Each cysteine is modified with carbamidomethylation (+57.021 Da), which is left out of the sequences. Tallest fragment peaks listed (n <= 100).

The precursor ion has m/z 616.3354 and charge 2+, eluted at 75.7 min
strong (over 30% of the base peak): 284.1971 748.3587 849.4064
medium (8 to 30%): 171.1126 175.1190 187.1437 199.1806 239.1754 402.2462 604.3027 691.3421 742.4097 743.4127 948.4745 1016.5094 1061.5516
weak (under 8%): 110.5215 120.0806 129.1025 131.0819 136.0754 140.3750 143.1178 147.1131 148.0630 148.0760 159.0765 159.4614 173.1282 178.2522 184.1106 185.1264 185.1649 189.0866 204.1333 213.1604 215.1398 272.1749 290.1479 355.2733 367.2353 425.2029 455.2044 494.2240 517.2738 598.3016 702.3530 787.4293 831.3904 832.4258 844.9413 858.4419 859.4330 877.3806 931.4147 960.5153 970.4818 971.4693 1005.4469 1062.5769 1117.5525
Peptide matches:
1. VALVTGSSN(+0.98)GIGR (50%)
2. VAIVTGSSN(+0.98)GIGR (50%)
Ion assignments for the leading candidate: int. TG-CO 131.0819, a2 143.1178, int. TG 159.0765, b2 171.1126, y1 175.1190, int. AL 185.1264, int. LV-CO 185.1649, int. LV 213.1604, b3 284.1971, y4 402.2462, y9²⁺ 425.2029, y5 517.2738, y6 604.3027, y7 691.3421, y8 748.3587, y9-H2O 831.3904, y9 849.4064, y10 948.4745, y11 1061.5516

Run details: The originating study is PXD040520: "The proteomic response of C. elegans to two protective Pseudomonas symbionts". Sample origin: Caenorhabditis elegans. Conditions of this sample: material: whole body; genotype: wild type; treatment: Escherichia coli OP50 (control); time: 12 h post L4 (young adult); medium: peptone-free medium plates. Proteolysis was carried out with trypsin. Acquired on Orbitrap Fusion Lumos with HCD.